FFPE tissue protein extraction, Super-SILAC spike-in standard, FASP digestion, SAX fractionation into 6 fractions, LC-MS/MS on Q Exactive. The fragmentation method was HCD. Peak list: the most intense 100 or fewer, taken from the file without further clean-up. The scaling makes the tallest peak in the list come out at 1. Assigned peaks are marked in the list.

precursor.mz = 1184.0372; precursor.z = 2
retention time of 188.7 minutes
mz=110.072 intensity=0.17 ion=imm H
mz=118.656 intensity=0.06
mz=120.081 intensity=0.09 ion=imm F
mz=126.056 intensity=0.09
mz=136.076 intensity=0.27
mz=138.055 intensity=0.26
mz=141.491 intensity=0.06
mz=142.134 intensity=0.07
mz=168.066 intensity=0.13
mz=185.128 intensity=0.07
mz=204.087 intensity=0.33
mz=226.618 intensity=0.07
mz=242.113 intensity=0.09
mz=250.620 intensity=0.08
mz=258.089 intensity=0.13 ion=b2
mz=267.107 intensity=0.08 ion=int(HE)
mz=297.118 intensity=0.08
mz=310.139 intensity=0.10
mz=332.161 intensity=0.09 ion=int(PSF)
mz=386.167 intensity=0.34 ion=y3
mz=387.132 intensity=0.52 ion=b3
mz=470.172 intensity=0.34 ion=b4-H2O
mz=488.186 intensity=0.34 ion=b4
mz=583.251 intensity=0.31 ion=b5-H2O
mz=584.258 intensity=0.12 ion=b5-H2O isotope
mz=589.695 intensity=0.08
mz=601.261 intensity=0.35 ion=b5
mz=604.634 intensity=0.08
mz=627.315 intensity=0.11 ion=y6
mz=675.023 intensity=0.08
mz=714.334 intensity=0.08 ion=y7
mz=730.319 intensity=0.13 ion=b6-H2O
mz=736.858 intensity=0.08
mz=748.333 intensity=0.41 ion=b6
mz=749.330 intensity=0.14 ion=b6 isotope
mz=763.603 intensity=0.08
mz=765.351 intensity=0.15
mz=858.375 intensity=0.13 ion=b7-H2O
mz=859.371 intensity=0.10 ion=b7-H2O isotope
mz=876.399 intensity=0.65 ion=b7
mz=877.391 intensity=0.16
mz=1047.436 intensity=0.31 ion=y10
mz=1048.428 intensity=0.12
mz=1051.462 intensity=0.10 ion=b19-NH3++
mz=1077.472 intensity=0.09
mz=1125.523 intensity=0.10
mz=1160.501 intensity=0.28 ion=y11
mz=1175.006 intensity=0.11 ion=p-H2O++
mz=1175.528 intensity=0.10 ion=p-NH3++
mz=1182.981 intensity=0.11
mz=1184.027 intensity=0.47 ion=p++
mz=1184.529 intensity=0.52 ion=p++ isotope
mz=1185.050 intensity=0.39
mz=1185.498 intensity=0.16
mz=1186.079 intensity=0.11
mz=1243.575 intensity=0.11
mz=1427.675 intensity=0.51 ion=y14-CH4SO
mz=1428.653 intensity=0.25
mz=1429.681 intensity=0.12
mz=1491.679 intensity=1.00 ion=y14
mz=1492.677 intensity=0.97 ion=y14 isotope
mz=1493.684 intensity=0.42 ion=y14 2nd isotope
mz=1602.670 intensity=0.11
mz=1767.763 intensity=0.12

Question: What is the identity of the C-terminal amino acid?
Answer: T (threonine).

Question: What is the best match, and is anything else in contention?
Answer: C[Carbamidomethyl]PETLFQPSFIGM[Oxidation]ESAGIHET (secure)